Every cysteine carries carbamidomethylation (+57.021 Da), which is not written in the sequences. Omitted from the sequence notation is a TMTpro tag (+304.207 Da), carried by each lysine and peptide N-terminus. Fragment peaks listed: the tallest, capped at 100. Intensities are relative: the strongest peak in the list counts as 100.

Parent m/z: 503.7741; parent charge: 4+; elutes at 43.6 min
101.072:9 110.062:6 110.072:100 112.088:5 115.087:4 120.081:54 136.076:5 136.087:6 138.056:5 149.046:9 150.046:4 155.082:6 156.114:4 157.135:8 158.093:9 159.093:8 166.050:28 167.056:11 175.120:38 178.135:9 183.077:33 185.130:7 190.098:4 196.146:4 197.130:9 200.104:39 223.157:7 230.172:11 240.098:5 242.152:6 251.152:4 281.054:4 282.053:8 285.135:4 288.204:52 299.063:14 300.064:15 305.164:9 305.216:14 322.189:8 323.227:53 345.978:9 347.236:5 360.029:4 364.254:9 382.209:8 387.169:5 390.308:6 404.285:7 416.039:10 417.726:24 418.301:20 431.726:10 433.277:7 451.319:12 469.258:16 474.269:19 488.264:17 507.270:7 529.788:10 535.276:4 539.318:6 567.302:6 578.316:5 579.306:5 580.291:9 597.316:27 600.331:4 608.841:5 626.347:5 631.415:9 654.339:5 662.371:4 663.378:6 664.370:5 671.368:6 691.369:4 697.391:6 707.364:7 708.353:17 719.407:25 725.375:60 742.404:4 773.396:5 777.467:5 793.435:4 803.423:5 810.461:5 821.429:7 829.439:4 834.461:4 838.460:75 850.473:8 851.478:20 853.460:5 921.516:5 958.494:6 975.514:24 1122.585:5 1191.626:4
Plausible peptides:
1) AQLADSFHLQQFFR 99%
Modified residues: only the fixed ones
Chemical formula: C87[13C]7H139N23[15N]2O24
Monoisotopic mass: 2011.0600 Da
Cleavages seen: 8 of 13
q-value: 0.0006
Protein's organism: Mus musculus
Residues whose order the peaks leave open: A1-S6
Peaks accounted for:
m/z 101.072: Q immonium
m/z 110.072: H immonium
m/z 112.088: R-NH3 immonium
m/z 120.081: F immonium
m/z 158.093: y1-NH3
m/z 175.120: y1
m/z 305.164: y2-NH3
m/z 305.216: tag ion
m/z 322.189: y2
m/z 469.258: y3
m/z 488.264: y7++
m/z 507.270: int. HLQQ
m/z 579.306: b8-NH3++
m/z 580.291: y4-NH3
m/z 597.316: y4
m/z 708.353: y5-NH3
m/z 725.375: y5
m/z 821.429: y6-NH3
m/z 838.460: y6
m/z 958.494: y7-NH3
m/z 975.514: y7
m/z 1122.585: y8

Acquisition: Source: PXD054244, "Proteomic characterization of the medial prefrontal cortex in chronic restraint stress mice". Organism(s): Mus musculus. The sample: material: medial prefrontal cortex. Digested with trypsin. Acquired on Orbitrap Fusion Lumos.